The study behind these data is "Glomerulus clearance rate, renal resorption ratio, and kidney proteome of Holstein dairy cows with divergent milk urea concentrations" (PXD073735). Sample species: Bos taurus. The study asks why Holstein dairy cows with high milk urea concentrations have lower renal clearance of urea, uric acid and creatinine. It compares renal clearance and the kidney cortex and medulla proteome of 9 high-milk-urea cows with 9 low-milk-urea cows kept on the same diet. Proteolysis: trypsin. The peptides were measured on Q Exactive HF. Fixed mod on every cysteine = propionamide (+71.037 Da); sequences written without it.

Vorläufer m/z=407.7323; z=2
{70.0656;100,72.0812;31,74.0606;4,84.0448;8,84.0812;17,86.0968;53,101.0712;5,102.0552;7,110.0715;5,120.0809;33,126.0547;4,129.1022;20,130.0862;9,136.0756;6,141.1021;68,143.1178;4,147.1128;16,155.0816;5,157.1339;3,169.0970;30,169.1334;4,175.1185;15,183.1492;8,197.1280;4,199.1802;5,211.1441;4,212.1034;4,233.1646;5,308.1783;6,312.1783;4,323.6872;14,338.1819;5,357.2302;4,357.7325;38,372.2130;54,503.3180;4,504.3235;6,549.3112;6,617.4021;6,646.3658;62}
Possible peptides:
- APPNLFR	probable, 95%
PTMs: none
Elemental formula: C38H59N11O9
Calculated monoisotopic mass: 813.4497 Da
Mass error: +0.4 ppm
Share of listed intensity explained: 64%
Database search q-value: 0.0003
From protein: Calpain-2 catalytic subunit (CAPN2, Q27971)
Measured neutral mass: 813.450 Da
Order not shown by the fragments: N4-F6
Explained peaks: imm. P (70.0656), imm. L/I (86.0968), imm. F (120.0809), a2 (141.1021), b2 (169.0970), y1 (175.1185), internal PN (212.1034), y5++ (323.6872), y6++ (372.2130), y4 (549.3112), y5 (646.3658)